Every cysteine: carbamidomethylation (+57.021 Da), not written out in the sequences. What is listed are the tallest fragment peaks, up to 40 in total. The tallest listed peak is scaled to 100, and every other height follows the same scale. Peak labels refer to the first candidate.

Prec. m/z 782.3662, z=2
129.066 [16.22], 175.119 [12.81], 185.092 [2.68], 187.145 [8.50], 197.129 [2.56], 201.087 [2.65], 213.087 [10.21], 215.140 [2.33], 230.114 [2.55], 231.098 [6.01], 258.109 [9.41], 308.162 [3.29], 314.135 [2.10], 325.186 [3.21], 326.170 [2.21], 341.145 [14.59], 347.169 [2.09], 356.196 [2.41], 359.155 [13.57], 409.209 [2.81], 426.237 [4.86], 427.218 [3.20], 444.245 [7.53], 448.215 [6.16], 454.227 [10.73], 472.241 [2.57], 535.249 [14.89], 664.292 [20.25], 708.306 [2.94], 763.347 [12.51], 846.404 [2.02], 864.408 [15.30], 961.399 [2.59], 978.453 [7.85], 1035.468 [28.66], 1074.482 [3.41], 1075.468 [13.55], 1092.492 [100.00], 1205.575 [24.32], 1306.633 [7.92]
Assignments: 129.066 [b2] | 175.119 [y1] | 187.145 [internal TL-28] | 197.129 [internal TL-18] | 201.087 [internal AE] | 213.087 [internal ET-18] | 215.140 [internal TL] | 230.114 [a3] | 231.098 [internal ET] | 258.109 [b3] | 341.145 [b4-18] | 347.169 [y3] | 359.155 [b4] | 444.245 [a5] | 448.215 [y4] | 454.227 [b5-18] | 472.241 [b5] | 535.249 [y5] | 664.292 [y6] | 763.347 [y7] | 846.404 [y8-18] | 864.408 [y8] | 978.453 [y9] | 1035.468 [y10] | 1074.482 [y11-18] | 1075.468 [y11-17] | 1092.492 [y11] | 1205.575 [y12] | 1306.633 [y13]
Peptide call: GAETLGGNTVESTGDR (0.99)
Modifications: none | Molecular formula: C61H102N20O28 | Calculated mass: 1562.7172 Da | Matched intensity: 92% | Backbone bonds with an ion: 13 of 15 | Protein's organism: Homo sapiens | Precursor neutral mass: 1562.718 Da | Order not shown by the fragments: G1-A2, G14-D15

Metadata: The specimen is from Homo sapiens. The spectra were recorded with HCD fragmentation.